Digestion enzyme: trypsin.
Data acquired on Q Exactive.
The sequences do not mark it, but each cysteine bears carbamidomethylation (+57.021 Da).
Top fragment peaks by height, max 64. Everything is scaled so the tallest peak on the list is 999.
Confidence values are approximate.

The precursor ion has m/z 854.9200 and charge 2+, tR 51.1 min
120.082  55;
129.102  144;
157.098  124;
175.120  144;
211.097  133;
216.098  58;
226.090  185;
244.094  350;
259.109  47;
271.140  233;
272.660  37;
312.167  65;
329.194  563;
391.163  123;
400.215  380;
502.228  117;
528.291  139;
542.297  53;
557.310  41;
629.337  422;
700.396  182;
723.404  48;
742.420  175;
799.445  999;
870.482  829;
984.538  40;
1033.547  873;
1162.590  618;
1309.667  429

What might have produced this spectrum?
GVNEFEYAGLTQAPGR - 99%

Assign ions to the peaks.
175.12 = y1, 329.19 = y3, 528.29 = y5, 629.34 = y6, 742.42 = y7, 799.45 = y8, 870.48 = y9, 1033.55 = y10, 1162.59 = y11, 1309.67 = y12, 157.10 = b2, 271.14 = b3, 312.17 = y3-NH3, 129.10 = a2, 216.10 = internal-NE-CO, 244.09 = internal-NE, 391.16 = internal-NEF, 120.08 = imm F

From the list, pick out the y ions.
y1, y3, y5, y6, y7, y8, y9, y10, y11 and y12.

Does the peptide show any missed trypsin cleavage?
The peptide contains none.